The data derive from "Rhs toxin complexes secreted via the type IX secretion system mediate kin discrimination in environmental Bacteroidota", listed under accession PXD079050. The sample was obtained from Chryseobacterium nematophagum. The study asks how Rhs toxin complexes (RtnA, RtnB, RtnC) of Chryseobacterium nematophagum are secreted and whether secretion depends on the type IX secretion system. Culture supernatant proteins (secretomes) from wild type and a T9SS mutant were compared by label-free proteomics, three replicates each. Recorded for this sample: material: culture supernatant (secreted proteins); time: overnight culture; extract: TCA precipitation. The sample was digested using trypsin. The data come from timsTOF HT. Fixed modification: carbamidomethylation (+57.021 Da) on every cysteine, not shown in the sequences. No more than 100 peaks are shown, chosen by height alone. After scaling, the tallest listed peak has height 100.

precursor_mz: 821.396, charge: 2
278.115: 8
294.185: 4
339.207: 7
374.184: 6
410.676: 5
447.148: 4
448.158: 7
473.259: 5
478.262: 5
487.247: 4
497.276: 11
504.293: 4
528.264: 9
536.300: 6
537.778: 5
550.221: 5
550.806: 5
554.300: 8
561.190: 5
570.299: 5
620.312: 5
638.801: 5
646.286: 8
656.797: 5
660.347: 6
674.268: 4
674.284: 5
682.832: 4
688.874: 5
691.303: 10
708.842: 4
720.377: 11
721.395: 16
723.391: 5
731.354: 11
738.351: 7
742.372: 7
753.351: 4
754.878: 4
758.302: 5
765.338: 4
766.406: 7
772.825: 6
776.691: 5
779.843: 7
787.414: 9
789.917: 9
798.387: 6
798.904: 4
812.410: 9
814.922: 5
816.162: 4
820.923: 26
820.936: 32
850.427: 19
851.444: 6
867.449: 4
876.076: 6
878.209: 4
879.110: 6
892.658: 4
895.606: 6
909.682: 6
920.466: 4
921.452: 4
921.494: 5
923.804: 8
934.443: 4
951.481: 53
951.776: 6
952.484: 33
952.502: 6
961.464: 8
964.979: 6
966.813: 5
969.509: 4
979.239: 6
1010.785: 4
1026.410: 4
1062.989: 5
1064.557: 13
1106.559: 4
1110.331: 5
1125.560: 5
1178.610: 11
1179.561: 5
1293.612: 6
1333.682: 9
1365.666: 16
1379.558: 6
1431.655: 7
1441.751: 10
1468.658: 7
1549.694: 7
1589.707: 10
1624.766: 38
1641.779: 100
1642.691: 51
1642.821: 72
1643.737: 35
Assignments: y2+ at 294.185 | y4+ at 536.300 | y6+ at 721.395 | y7+ at 850.427 | y8+ at 951.481 | y9+ at 1064.557 | y10+ at 1178.610 | y11+ at 1293.612 | y12++ at 682.832 | b2+ at 278.115 | b6+ at 691.303 | y8-NH3+ at 934.443 | y11-NH3++ at 638.801 | y13-NH3++ at 731.354 | b4-NH3+ at 447.148 | b5-NH3+ at 561.190 | b6-NH3+ at 674.284 | parent+ at 1641.779 | y8+ isotope at 952.484
Best hit: YNADNITEGQELFK
How sure: firm, 99%
Calculated mass: 1640.7682 Da
Explained intensity: 31%
Backbone bonds with an ion: 9 of 13
From protein: Cytochrome C (D1632_16880, A0A3M7L5I2)
Location: 180-193
Species: Chryseobacterium nematophagum